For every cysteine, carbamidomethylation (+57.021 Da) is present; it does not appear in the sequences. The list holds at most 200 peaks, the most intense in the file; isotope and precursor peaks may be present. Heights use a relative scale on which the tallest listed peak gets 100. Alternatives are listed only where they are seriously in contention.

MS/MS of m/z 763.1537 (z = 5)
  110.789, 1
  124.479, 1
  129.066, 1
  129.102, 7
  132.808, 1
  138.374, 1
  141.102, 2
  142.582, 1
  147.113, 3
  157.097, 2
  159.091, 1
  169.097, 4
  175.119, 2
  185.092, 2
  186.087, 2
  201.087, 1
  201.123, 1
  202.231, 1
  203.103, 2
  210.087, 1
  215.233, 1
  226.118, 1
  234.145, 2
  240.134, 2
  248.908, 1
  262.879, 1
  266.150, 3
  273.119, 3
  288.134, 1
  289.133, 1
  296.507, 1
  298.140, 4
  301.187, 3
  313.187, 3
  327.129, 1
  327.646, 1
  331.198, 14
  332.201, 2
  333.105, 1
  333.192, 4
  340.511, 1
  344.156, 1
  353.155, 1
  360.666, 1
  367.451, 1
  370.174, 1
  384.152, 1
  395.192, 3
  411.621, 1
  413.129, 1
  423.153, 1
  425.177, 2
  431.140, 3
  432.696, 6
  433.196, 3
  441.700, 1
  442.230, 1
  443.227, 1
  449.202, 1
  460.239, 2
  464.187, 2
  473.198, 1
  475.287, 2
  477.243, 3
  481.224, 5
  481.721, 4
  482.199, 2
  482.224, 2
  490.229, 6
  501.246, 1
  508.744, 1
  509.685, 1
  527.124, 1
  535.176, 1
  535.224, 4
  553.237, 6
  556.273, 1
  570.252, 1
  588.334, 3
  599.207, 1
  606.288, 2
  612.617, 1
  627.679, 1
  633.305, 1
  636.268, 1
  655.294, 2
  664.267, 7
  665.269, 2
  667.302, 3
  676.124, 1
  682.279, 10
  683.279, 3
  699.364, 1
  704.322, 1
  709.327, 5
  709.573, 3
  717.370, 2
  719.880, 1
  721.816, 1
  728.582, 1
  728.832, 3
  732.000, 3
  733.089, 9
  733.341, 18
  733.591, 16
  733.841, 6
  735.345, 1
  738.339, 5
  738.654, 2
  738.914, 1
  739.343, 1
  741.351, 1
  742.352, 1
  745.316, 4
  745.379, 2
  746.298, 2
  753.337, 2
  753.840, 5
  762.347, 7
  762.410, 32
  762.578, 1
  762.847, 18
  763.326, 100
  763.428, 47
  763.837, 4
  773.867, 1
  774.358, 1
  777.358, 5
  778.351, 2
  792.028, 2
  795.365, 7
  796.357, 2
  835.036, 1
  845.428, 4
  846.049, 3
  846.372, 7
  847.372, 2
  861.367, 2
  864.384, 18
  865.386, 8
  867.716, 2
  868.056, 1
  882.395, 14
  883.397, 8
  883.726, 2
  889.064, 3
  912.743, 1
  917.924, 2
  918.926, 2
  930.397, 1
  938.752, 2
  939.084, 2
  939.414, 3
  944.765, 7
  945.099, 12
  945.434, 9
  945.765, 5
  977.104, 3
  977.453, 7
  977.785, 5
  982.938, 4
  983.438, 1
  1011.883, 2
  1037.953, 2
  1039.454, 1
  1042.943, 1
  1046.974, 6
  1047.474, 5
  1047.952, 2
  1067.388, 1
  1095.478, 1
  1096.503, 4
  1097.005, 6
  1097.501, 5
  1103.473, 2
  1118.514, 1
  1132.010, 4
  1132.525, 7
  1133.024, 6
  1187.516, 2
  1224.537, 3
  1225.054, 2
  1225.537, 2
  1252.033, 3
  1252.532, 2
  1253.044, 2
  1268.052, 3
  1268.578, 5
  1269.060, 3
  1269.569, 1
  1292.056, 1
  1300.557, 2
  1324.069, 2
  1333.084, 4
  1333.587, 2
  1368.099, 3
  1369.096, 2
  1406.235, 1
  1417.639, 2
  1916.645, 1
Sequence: EQSHAEISPPAESGQAVEECKEEGEEKQEKEPSK via the M+1 peak
ID confidence: 0.75
Other contenders: EQSHAEISPPAESGQ[+0.9840]AVEECKEEGEEKQEKEPSK [0.15]
Either deamidation, or the instrument picked a heavier isotope.
Neutral mass: 3810.732 Da (M+1 peak)
Matched peaks, assuming the first:
y1-H2O: 129.10
PA-CO internal: 141.10
y1: 147.11
y3-H2O^2: 157.10
PA internal: 169.10
SP internal: 185.09
GQ internal: 186.09
AE internal: 201.09
IS internal: 201.12
y2: 234.15
PPA internal: 266.15
SGQ internal: 273.12
CK internal: 289.13
PAE internal: 298.14
y3-H2O: 313.19
b3-H2O: 327.13
y3: 331.20
y3 13C: 332.20
SGQA internal: 344.16
QSH internal: 353.16
PPAE internal: 395.19
SHAE internal: 425.18
b8-H2O^2: 432.70
b8-H2O^2 13C: 433.20
b8^2: 441.70
y4-H2O: 442.23
y4: 460.24
b4-H2O: 464.19
b9-H2O^2: 481.22
b9-H2O^2 13C: 481.72
b4: 482.20
PPAES internal: 482.22
b9^2: 490.23
b5-H2O: 535.22
b5: 553.24
PAESGQ internal: 570.25
y5: 588.33
y16^3: 655.29
b6-H2O: 664.27
b6-H2O 13C: 665.27
b6: 682.28
b6 13C: 683.28
y6-H2O: 699.36
y6: 717.37
y13^2: 773.87
b7-H2O: 777.36
b7-NH3: 778.35
b7: 795.37
y7: 845.43
b8-H2O: 864.38
b8-H2O 13C: 865.39
b8: 882.40
b8 13C: 883.40
y15^2: 917.92
y25^3: 944.77
y25^3 13C: 945.10
y25^3 13C2: 945.43
y25^3 13C3: 945.77
y26^3: 977.10
y17-H2O^2: 1037.95
y17^2: 1046.97
y17^2 13C: 1047.47
y18^2: 1096.50
y18^2 13C: 1097.01
y18^2 13C2: 1097.50
y19^2: 1132.01
y20-NH3^2: 1187.52
y23-NH3^2: 1324.07
y24^2: 1368.10

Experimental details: The sample originates from Homo sapiens. The protein sample was treated with trypsin for digestion. The fragments were produced by HCD.